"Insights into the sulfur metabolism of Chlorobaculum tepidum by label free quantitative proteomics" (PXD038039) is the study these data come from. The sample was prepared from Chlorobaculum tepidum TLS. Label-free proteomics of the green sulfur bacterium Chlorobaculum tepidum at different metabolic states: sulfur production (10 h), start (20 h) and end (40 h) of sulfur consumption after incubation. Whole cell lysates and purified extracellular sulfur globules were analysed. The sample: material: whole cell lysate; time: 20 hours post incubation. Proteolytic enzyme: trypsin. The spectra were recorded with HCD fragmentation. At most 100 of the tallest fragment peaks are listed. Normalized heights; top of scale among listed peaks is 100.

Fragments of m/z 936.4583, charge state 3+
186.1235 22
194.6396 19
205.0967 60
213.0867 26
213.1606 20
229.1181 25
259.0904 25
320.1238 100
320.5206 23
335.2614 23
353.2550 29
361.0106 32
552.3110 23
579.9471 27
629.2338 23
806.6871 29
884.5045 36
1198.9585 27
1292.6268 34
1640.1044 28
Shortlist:
#1 GFDLMVNVFGADHIDEYPDVLEALK (prob. 60%)
Matched peaks:
205.0967: b2+
320.1238: b3+
884.5045: y8+